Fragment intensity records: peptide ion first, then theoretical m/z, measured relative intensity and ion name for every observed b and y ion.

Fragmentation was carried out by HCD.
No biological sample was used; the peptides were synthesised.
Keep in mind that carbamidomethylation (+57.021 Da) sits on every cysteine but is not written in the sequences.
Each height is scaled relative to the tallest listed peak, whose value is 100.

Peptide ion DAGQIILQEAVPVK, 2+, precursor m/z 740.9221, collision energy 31
147.11 14 y1
187.07 27 b2
244.09 12 b3
246.18 4 y2
343.23 100 y3
372.15 52 b4
442.30 18 y4
485.24 34 b5
513.34 6 y5
598.32 11 b6
642.38 11 y6
711.40 5 b7
770.44 18 y7
839.46 2 b8
883.52 48 y8
968.50 4 b9
996.61 64 y9
1039.54 5 b10
1109.69 29 y10
1294.77 2 y12

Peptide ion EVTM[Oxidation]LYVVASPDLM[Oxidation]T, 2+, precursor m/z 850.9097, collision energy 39
120.07 5 y1
229.12 29 b2
267.10 100 y2
330.17 22 b3
380.18 29 y3
477.20 36 b4
590.29 37 b5
592.26 80 y5
679.30 12 y6
753.35 17 b6
852.42 17 b7

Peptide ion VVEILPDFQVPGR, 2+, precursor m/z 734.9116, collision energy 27
199.14 16 b2
328.19 38 b3
329.19 17 y3
428.26 2 y4
441.27 37 b4
458.24 11 y8^2
514.78 6 y9^2
554.35 9 b5
556.32 2 y5
703.39 8 y6
818.42 2 y7
915.47 100 y8
1028.55 17 y9
1141.64 6 y10
1270.68 6 y11

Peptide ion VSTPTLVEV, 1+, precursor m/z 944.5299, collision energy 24
486.26 5 b5
599.34 55 b6
657.38 100 y6
698.41 70 b7
758.43 24 y7
827.45 39 b8

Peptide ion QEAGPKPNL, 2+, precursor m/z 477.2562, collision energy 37
132.10 20 y1
246.14 24 y2
258.11 16 b2
284.68 8 y5^2
329.15 7 b3
343.20 100 y3
411.71 17 b8^2
471.29 13 y4
568.35 18 y5
625.37 21 y6
696.40 34 y7
708.37 2 b7
825.45 5 y8

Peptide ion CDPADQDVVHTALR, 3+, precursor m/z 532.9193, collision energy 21
175.12 1 y1
276.06 31 b2
299.18 1 y5^2
398.25 2 y7^2
460.29 1 y4
519.79 3 y9^2
577.30 5 y10^2
597.35 2 y5
612.82 4 y11^2
661.35 100 y12^2
696.42 1 y6
718.86 3 y13^2